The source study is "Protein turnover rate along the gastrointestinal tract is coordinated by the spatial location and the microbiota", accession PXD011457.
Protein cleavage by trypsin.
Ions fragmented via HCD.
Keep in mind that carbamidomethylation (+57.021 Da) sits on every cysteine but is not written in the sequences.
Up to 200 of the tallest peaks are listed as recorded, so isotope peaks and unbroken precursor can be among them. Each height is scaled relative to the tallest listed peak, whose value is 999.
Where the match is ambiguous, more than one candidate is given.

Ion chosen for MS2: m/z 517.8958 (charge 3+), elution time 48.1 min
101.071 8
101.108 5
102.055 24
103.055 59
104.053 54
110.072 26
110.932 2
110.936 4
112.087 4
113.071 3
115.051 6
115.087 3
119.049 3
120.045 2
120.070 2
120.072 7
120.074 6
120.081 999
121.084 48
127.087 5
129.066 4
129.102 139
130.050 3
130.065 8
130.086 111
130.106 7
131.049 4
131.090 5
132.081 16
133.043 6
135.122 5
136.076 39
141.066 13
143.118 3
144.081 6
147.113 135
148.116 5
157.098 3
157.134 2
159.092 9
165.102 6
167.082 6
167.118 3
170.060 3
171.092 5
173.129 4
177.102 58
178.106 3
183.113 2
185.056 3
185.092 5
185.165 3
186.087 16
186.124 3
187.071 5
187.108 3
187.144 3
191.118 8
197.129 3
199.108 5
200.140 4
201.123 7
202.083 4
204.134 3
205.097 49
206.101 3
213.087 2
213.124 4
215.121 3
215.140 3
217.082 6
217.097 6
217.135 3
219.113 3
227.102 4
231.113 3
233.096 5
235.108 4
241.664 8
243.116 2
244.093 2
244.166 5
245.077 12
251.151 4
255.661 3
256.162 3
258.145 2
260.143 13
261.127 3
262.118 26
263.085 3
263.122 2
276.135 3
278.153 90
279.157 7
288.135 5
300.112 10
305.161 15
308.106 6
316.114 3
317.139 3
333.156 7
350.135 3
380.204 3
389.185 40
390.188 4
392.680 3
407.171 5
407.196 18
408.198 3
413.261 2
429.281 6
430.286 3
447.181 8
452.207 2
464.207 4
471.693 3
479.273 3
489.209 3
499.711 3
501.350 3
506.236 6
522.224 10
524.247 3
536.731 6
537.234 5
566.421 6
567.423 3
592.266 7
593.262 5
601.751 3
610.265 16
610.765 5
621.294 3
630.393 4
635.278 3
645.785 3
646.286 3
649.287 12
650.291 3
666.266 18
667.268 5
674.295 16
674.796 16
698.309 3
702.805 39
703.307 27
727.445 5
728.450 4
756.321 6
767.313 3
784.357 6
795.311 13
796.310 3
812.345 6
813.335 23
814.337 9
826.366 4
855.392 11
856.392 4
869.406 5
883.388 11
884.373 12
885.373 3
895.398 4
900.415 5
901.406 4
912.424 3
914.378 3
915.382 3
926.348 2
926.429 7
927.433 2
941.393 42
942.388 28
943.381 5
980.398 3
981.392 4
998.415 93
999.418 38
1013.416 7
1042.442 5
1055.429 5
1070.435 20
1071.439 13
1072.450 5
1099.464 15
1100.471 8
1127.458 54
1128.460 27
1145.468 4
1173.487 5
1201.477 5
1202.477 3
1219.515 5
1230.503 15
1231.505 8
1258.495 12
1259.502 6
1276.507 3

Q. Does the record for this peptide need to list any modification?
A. Modifications to report: none.

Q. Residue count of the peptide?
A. Residues: 13.

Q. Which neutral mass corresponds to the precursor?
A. Subtract 1.00728 from the m/z and multiply the result by 3: 1550.666 Da.

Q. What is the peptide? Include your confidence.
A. FGGAFCRYADEMK - firm

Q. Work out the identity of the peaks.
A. 101.071 GA-CO internal, 101.108 K immonium, 102.055 E immonium, 104.053 M immonium, 112.087 R-NH3 immonium, 115.051 GG internal, 120.081 F immonium, 121.084 F immonium isotope, 129.066 GA internal, 129.102 y1-H2O, 130.086 y1-NH3, 131.090 y1-NH3 isotope, 133.043 C(cam) immonium, 136.076 Y immonium, 147.113 y1, 148.116 y1 isotope, 177.102 a2, 178.106 a2 isotope, 186.087 GGA internal, 187.071 AD internal, 191.118 AF-CO internal, 205.097 b2, 206.101 b2 isotope, 217.082 DE-CO internal, 219.113 AF internal, 235.108 YA internal, 245.077 DE internal, 260.143 y2-H2O, 261.127 y2-NH3, 262.118 b3, 263.122 b3 isotope, 276.135 GAF internal, 278.153 y2, 279.157 y2 isotope, 305.161 a4, 308.106 FC internal, 316.114 ADE internal, 317.139 CR internal, 333.156 b4, 350.135 YAD internal, 389.185 y3-H2O, 390.188 y3-H2O isotope, 407.196 y3, 408.198 y3 isotope, 464.207 FCR internal, 506.236 RYAD internal, 522.224 y4, 536.731 y8++, 537.234 y8++ isotope, 601.751 y9-NH3++, 610.265 y9++, 610.765 y9++ isotope, 645.785 y10++, 646.286 y10++ isotope, 674.295 y11++, 674.796 y11++ isotope, 702.805 y12++, 703.307 y12++ isotope, 756.321 y6, 895.398 y7-NH3, 912.424 y7, 1055.429 y8-NH3, 1219.515 y9

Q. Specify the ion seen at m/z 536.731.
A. The annotation at m/z 536.731 is y8++, which stands for the last 8 residues (CRYADEMK), charge 2+.

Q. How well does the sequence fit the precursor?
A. +0.6 ppm, based on a calculated m/z of 517.8955.